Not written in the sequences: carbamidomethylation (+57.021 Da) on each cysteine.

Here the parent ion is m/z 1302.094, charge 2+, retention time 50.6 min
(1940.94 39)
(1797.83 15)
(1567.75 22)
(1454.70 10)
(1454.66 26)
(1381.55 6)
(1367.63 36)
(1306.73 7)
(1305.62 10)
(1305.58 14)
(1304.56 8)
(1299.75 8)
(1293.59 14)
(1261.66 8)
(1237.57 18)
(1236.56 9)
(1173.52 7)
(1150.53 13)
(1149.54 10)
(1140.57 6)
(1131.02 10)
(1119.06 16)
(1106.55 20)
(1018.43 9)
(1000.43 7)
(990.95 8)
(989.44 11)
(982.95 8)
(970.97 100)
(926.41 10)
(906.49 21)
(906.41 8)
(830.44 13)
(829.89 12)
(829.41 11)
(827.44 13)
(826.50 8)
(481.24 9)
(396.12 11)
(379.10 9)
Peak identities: 481.24 -> y5; 1018.43 -> b9-H2O; 1149.54 -> b10; 1150.53 -> b10 M+1; 1236.56 -> b11; 1237.57 -> y23(2+); 1293.59 -> prec-NH3(2+); 1367.63 -> y13; 1454.66 -> y14; 1567.75 -> y15; 1797.83 -> y17
Peptide call: EVYEGEVTELSPEETESLTGGYGK
Probability: 90%
Theoretical neutral mass: 2602.1810 Da
Share of listed intensity explained: 30%
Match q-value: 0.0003
Observed mass: 2602.173 Da

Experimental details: In terms of species, the sample is from Arabidopsis thaliana. The proteins were cleaved with trypsin. Spectra were acquired on maXis.